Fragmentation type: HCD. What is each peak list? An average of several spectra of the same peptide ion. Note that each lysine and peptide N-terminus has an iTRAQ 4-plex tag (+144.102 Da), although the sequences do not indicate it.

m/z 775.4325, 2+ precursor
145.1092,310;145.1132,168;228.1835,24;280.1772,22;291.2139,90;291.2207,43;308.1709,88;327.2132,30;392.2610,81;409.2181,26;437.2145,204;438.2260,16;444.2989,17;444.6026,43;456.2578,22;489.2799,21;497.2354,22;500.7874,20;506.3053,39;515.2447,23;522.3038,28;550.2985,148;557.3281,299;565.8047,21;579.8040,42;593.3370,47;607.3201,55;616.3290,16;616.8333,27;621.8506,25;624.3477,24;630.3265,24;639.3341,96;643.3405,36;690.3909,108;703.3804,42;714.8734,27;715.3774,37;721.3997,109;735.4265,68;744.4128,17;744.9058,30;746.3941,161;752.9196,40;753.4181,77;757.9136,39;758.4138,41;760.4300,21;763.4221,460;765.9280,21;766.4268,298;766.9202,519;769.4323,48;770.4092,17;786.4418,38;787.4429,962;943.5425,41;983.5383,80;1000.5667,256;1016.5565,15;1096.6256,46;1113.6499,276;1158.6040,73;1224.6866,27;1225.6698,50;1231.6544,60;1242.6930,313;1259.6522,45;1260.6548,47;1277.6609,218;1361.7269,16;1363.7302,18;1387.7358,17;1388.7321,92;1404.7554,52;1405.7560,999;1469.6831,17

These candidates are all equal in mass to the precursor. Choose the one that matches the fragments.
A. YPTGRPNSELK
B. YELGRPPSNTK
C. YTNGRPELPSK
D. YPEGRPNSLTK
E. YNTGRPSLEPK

Option B. How many b and y ions match? 6 for A, 22 for B, 7 for C, 10 for D and 6 for E.

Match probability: 0.99
Peak assignments: 145.1092 whole tag | 280.1772 a1+ | 291.2139 y1+ | 308.1709 b1+ | 327.2132 internal LGR | 392.2610 y2+ | 409.2181 a2+ | 437.2145 b2+ | 456.2578 internal ELGR | 489.2799 y3-NH3+ | 497.2354 internal PPSNT | 500.7874 y8++ | 506.3053 y3+ | 522.3038 a3+ | 550.2985 b3+ | 557.3281 y9++ | 579.8040 b9++ | 593.3370 y4+ | 607.3201 b4+ | 621.8506 y10++ | 630.3265 b10++ | 690.3909 y5+ | 735.4265 a5+ | 746.3941 b5-NH3+ | 763.4221 b5+ | 766.4268 parent-H2O++ | 766.9202 parent-NH3++ | 769.4323 y6-H2O+ | 770.4092 y6-NH3+ | 787.4429 y6+ | 943.5425 y7+ | 983.5383 y8-NH3+ | 1000.5667 y8+ | 1096.6256 y9-NH3+ | 1113.6499 y9+ | 1158.6040 b9+ | 1224.6866 y10-H2O+ | 1225.6698 y10-NH3+ | 1231.6544 a10+ | 1242.6930 y10+ | 1259.6522 b10+ | 1260.6548 b10+ M+1